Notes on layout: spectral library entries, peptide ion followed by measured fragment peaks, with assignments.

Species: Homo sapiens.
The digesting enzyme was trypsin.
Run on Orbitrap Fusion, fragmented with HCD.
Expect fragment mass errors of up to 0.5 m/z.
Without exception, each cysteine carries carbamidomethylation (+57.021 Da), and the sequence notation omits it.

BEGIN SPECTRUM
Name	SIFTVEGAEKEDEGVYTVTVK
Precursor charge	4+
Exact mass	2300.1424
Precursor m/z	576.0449
- 120.21/120 immonium F
- 129.16/240 y1-18
- 130.11/141
- 136.08/600 immonium Y
- 147.10/134 y1
- 173.15/999 a2
- 174.05/155
- 176.13/104
- 187.09/96
- 201.14/407 b2
- 221.16/167
- 231.09/192
- 246.23/104 y2
- 249.16/147
- 330.31/82 b3-18 or y3-17
- 347.37/225 y3
- 348.30/84
- 355.64/87
- 369.18/78
- 446.18/146 y4
- 447.28/128
- 449.34/93 b4
- 466.28/75
- 502.46/95
- 504.40/86
- 512.31/92
- 530.29/122 b5-18 or y5-17
- 538.11/89
- 546.03/97
- 547.35/430 y5
- 548.50/109 y5 isotope
- 555.13/98
- 558.95/87
- 690.79/84
- 692.18/87
- 710.49/452 y6
- 711.44/187 y6 isotope
- 740.29/102
- 743.83/109
- 759.56/115
END SPECTRUM
Match confidence: 99%

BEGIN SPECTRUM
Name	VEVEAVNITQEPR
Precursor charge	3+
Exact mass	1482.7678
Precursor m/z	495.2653
- 129.07/121
- 173.10/152
- 175.10/201 y1
- 183.17/122
- 200.12/146
- 201.14/546 a2
- 229.07/699 b2
- 230.16/152
- 255.15/258 y2-17
- 256.26/111
- 272.21/757 y2
- 300.28/278 a3
- 327.27/99
- 328.11/122 b3
- 353.95/100
- 395.15/116
- 399.25/149
- 401.26/140 y3
- 411.33/109
- 429.16/244 y7^2
- 440.40/111
- 457.35/108 b4
- 471.32/104
- 510.31/123 b5-18
- 512.28/97 y4-17
- 513.40/154
- 528.31/377 b5
- 529.37/712 y4
- 530.30/215 y4 isotope
- 579.35/285
- 627.43/166 b6
- 628.30/100
- 630.34/999 y5
- 631.35/295 y5 isotope
- 632.35/97
- 743.43/242 y6
- 744.35/100 y6 isotope
- 840.49/106 y7-17
- 857.49/176 y7
- 858.51/142
END SPECTRUM
Match confidence: 99%

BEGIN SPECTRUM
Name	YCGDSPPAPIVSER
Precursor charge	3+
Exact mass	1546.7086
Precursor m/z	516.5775
- 129.15/513
- 130.07/252
- 136.15/823 immonium Y
- 143.11/315
- 147.14/291
- 175.16/474 y1
- 183.19/418
- 185.12/251
- 201.11/243
- 219.20/332
- 262.13/265
- 267.14/365
- 294.93/219
- 324.08/246 b2
- 326.61/222
- 350.68/363
- 391.26/274 y3
- 400.69/249
- 434.14/241
- 436.58/221
- 470.15/232
- 471.27/293
- 473.26/258 b9^2 or y4-17
- 483.59/257 y9^2
- 489.36/217
- 490.33/610 y4
- 491.30/268 y4 isotope
- 495.17/235
- 499.53/223
- 510.54/234
- 514.21/264
- 531.05/228
- 565.05/246
- 571.28/245
- 583.25/342 b5
- 588.45/241
- 603.43/325 y5
- 700.48/999 y6
- 701.49/487 y6 isotope
- 738.37/304
END SPECTRUM
Match confidence: 99%

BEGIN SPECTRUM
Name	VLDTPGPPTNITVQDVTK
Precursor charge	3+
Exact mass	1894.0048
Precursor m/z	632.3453
- 129.10/216 y1-18
- 147.03/233 y1
- 155.04/246
- 173.16/206
- 185.12/823 a2
- 187.04/280
- 201.14/302
- 213.17/511 b2
- 248.09/269 y2
- 328.16/309 b3
- 343.25/213
- 347.23/212 y3
- 429.28/452 b4
- 434.88/272
- 462.24/238 y4
- 492.14/227
- 510.26/312
- 530.29/342
- 564.28/275
- 573.31/198 y5-17
- 581.27/293
- 590.35/398 y5
- 645.42/518
- 646.32/292
- 648.20/390
- 657.04/719 y12^2
- 677.37/201
- 689.47/568 y6
- 710.39/999
- 711.31/208
- 725.69/236
- 734.50/242
- 758.44/373
- 759.48/269
- 790.42/955 y7
- 791.48/342 y7 isotope
- 801.51/203
- 886.57/239 y8-17
- 1072.64/333
- 1215.76/203 y11
END SPECTRUM
Match confidence: 99%